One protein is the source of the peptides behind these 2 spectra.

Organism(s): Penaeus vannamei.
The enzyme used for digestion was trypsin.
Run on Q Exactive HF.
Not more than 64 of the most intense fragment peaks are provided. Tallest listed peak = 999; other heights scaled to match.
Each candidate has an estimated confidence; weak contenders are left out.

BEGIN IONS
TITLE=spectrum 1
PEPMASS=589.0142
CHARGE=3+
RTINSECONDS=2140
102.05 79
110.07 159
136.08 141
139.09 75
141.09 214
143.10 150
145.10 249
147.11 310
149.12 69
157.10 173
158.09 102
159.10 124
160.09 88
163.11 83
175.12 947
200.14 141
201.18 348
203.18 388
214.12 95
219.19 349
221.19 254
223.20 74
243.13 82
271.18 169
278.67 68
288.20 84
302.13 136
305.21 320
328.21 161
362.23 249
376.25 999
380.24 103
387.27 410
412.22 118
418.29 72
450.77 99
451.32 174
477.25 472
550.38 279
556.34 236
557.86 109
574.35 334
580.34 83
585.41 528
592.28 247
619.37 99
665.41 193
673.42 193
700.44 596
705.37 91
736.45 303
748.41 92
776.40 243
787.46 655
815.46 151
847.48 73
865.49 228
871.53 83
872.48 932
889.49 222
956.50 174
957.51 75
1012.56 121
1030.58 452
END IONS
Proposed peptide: [iTRAQ8plex]-APTVNIEADK[iTRAQ8plex]V
Conf.: 99%
Peak labels:
imm. E: 102.05
tag ion: 305.21
b1: 376.25
int(PTVN): 412.22
y2: 550.38
b3-H2O: 556.34
b3: 574.35
int(ADK[iTRAQ8plex]): 619.37
y3: 665.41
b4: 673.42
y4: 736.45
int(EADK[iTRAQ8plex]): 748.41
b5: 787.46
y5-H2O: 847.48
y5: 865.49
b7-NH3: 1012.56

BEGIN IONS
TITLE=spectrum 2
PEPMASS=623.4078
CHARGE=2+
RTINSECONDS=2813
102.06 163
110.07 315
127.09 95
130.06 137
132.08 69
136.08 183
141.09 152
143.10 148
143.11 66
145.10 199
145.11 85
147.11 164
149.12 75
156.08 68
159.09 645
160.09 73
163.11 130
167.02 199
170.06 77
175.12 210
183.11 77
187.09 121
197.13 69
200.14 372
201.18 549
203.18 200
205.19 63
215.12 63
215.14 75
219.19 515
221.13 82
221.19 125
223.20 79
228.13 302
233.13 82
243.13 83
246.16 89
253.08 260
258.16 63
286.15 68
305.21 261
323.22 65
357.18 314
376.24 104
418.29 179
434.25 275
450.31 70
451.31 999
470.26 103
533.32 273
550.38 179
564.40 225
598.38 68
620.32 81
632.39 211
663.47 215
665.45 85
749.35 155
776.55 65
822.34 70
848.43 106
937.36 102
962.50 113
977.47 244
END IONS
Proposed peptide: NIELILVK[iTRAQ8plex]
Conf.: 99%
Peak labels:
imm. E: 102.06
a2: 200.14
b2: 228.13
b3: 357.18
y1: 451.31
b4: 470.26
y2: 550.38
y3: 663.47
y4: 776.55

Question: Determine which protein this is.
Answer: p23 (G8EEE0).

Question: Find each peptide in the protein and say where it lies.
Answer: APTVNIEADKV (31-41), NIELILVK (77-84).

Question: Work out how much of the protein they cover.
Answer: covered=19; length=164 residues; coverage=12%